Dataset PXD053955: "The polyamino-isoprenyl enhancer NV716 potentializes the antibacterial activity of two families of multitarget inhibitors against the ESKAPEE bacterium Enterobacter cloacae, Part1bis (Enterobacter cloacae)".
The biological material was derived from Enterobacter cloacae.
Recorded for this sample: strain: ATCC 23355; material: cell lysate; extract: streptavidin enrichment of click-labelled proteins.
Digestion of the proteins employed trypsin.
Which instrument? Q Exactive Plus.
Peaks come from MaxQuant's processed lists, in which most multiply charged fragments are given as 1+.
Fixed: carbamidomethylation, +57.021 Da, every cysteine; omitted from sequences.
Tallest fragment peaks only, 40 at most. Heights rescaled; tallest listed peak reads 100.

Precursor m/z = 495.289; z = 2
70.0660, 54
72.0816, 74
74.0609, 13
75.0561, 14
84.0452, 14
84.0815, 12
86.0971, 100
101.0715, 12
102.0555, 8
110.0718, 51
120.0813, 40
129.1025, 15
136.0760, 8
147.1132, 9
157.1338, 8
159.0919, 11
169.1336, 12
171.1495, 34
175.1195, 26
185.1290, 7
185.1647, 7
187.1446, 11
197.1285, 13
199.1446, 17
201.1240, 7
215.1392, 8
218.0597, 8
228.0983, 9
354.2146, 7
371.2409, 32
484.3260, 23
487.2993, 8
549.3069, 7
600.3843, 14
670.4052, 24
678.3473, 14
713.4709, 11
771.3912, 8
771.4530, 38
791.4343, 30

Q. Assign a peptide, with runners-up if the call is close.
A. VVIEAMSLK 99%

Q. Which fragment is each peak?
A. 72.0816 [immonium V], 84.0452 [immonium E-H2O], 84.0815 [immonium K-NH3], 86.0971 [immonium L/I], 102.0555 [immonium E], 129.1025 [y1-H2O], 147.1132 [y1], 171.1495 [a2], 199.1446 [b2], 549.3069 [y5], 678.3473 [y6], 791.4343 [y7]

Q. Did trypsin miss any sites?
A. Missed cleavages: none.

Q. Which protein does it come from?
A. Glycosyltransferase family 4 protein (HWQ14_12965, A0A7H8UG08), residues 287 to 295.

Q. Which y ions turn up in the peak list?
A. y1, y5, y6 and y7.